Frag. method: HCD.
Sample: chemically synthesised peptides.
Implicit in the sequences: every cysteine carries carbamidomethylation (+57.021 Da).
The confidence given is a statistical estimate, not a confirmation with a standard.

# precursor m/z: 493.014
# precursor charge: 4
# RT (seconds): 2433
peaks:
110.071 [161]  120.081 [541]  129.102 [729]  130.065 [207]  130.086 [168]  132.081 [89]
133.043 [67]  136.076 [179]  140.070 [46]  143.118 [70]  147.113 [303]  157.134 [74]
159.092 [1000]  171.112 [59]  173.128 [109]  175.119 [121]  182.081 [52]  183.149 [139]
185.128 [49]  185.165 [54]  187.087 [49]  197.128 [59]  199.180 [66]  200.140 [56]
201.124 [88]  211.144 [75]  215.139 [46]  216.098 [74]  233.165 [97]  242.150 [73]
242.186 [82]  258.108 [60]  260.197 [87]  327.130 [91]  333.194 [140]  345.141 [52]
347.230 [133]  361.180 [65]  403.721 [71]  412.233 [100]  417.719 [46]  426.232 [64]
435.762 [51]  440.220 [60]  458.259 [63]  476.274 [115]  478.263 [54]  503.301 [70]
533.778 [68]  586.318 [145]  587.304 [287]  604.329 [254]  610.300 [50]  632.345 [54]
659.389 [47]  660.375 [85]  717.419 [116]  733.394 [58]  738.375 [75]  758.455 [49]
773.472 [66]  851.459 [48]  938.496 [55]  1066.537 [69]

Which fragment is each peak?
147.113 = y1 +K, 260.197 = y2 +L, 347.230 = y3 +S, 476.274 = y4 +E, 604.329 = y5 +Q, 717.419 = y6 +L, 242.186 = b2 +IK, 738.375 = b6, 851.459 = b7 +L, 426.232 = b7 2+, 938.496 = b8 +S, 1066.537 = b9 +Q, 533.778 = b9 2+, 129.102 = y1-H2O, 130.086 = y1-NH3, 458.259 = y4-H2O, 586.318 = y5-H2O, 587.304 = y5-NH3, 361.180 = b6-NH3 2+, 417.719 = b7-NH3 2+, 173.128 = int. LS-CO, 201.124 = int. LS, 216.098 = int. SQ, 242.150 = int. QL, 258.108 = int. QE, 327.130 = int. QES-H2O, 345.141 = int. QES, 110.071 = immonium H, 133.043 = immonium C(cam), 159.092 = immonium W

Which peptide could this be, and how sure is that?
IKHACQLSQWLQESLK (0.99)

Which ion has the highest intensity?
For m/z 159.092, the assignment is immonium W: the immonium ion of tryptophan.